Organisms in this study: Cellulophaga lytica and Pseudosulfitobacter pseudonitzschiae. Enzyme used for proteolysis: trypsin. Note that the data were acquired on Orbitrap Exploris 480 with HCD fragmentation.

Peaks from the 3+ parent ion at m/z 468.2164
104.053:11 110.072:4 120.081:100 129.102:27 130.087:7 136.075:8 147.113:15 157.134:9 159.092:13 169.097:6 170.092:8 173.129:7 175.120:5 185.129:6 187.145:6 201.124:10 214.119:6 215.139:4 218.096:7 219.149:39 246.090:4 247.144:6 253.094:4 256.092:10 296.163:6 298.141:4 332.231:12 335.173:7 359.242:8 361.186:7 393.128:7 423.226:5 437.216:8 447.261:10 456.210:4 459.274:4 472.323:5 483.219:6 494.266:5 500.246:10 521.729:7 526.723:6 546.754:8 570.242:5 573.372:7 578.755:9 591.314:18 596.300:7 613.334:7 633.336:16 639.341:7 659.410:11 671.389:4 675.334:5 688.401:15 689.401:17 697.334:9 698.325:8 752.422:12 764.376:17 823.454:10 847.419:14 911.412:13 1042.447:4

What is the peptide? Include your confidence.
- FVNMM(ox)MWDGKK	probable, 95%

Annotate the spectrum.
120.081 imm(F)
219.149 a2
129.102 y1-H2O
764.376 y6
633.336 y5
147.113 y1
847.419 y7-CH4SO
159.092 imm(W)
911.412 y7
332.231 y3
104.053 imm(M)
447.261 y4
578.755 y9(2+)
546.754 y9-CH4SO(2+)
218.096 int NM-CO
521.729 y8(2+)
130.087 y1-NH3
361.186 b3
393.128 int NMM(ox)
214.119 int VN
247.144 b2
570.242 y9-NH3(2+)
246.090 int NM
456.210 y7(2+)
1042.447 y8